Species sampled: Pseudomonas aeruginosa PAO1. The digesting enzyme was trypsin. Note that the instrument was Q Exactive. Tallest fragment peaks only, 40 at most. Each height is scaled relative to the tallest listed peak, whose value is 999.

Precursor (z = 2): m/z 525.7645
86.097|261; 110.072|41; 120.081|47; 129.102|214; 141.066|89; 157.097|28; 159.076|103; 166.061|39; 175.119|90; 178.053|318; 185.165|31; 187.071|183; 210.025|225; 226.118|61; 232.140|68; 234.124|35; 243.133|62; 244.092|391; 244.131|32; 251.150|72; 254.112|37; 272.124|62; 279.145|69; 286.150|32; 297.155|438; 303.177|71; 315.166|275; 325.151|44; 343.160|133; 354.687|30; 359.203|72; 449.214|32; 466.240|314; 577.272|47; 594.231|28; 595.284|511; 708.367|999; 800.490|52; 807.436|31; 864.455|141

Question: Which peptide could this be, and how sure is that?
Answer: ADGVIEYAGR
Reliability: very strong
Competing matches: none

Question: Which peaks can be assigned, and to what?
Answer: 86.097 [imm(L/I)], 129.102 [GV-CO internal], 157.097 [GV internal], 159.076 [a2], 175.119 [y1], 187.071 [b2], 232.140 [y2], 243.133 [IE internal], 244.092 [b3], 272.124 [DGV internal], 286.150 [y3-NH3], 303.177 [y3], 315.166 [a4], 325.151 [b4-H2O], 343.160 [b4], 354.687 [y6++], 449.214 [y4-NH3], 466.240 [y4], 577.272 [y5-H2O], 595.284 [y5], 708.367 [y6], 807.436 [y7], 864.455 [y8]

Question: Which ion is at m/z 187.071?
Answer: Peak at m/z 187.071, assigned b2: the first 2 residues (AD), charge 1+.